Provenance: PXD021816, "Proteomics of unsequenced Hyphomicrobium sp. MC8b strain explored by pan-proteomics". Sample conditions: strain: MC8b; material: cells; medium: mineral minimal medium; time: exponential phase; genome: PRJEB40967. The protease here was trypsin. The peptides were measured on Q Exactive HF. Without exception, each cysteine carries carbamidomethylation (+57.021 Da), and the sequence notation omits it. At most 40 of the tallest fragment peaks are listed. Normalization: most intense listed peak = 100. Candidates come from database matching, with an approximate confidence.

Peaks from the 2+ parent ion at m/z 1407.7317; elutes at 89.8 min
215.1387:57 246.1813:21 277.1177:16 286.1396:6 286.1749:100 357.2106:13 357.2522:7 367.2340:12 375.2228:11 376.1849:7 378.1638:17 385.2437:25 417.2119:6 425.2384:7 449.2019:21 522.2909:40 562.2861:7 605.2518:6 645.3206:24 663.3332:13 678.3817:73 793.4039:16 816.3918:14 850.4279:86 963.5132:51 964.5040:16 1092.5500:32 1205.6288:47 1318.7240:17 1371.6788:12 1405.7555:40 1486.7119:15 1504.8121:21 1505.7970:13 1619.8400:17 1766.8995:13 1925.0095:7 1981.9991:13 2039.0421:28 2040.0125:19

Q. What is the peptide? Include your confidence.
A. TIAVYDLGGGTFDVSILEIGDGVFEVK
Confidence: very strong, 99%

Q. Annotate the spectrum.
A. b2 = 215.1387, y2 = 246.1813, int. FE = 277.1177, int. DLG = 286.1396, b3 = 286.1749, y3-H2O = 357.2106, b4-H2O = 367.2340, y3 = 375.2228, int. VFE = 376.1849, int. VYD = 378.1638, b4 = 385.2437, int. AVYD = 449.2019, y4 = 522.2909, b6-H2O = 645.3206, b6 = 663.3332, y6 = 678.3817, y7 = 793.4039, y8 = 850.4279, y9 = 963.5132, y10 = 1092.5500, y11 = 1205.6288, y12 = 1318.7240, y13 = 1405.7555, y14 = 1504.8121, y15 = 1619.8400, y16 = 1766.8995, y18 = 1925.0095, y19 = 1981.9991, y20 = 2039.0421

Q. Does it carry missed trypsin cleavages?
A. It has none.

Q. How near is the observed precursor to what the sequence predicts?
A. From the calculated m/z, 1407.7260, an error of +4.0 ppm follows.